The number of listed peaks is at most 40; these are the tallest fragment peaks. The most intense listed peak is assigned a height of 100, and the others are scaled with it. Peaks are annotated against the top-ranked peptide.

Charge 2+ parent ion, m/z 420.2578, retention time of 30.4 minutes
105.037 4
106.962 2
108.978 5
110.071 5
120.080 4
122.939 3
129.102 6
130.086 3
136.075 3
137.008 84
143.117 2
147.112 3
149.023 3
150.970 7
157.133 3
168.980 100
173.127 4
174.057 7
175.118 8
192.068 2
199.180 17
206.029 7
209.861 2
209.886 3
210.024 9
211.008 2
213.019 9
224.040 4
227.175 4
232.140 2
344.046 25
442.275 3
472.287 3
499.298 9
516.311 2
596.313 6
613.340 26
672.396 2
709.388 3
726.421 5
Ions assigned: {"y1 +R": 175.118, "y2 +G": 232.140, "y4 +PL": 442.275, "y5 +G": 499.298, "y6 +N": 613.340, "y7 +L": 726.421, "b2 +LL": 227.175, "y6-NH3": 596.313, "a2": 199.180}
Peptide: LLNGPLGR
Confidence: 99%
Calculated mass: 838.5025 Da
Precursor error: -1.7 ppm
Explained intensity: 20%
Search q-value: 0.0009
Precursor neutral mass: 838.501 Da

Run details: Proteins were proteolysed with trypsin. The instrument was Q Exactive HF.